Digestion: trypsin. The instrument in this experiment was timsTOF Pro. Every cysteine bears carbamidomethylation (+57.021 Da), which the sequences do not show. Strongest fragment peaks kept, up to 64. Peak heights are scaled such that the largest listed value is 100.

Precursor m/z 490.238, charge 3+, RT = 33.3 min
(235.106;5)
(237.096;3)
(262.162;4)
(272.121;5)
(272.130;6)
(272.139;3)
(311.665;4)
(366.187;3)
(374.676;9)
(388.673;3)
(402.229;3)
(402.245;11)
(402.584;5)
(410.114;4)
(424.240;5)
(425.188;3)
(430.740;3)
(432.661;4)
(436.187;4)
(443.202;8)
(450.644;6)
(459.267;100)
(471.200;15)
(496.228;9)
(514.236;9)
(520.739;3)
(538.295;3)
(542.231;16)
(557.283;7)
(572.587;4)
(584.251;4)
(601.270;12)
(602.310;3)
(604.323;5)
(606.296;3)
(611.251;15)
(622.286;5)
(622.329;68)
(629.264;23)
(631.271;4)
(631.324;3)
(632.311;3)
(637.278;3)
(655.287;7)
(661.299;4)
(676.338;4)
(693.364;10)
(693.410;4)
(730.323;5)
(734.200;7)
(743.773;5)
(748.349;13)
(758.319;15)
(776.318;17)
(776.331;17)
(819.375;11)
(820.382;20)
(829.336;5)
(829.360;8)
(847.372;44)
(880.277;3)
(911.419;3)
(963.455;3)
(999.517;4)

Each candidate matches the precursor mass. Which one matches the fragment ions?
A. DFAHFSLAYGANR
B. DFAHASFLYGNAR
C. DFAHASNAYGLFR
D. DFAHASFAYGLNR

DFAHASFAYGLNR, option D.

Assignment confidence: 0.99
Matched peaks: 235.106 = a2, 272.139 = y2-NH3, 311.665 = y5 2+, 388.673 = b7 2+, 402.245 = y3, 443.202 = a4, 459.267 = y4, 471.200 = b4, 514.236 = a5, 542.231 = b5, 601.270 = a6, 611.251 = b6-H2O, 622.329 = y5, 629.264 = b6, 676.338 = y6-NH3, 693.364 = y6, 758.319 = b7-H2O, 776.331 = b7, 819.375 = a8, 829.360 = b8-H2O, 847.372 = b8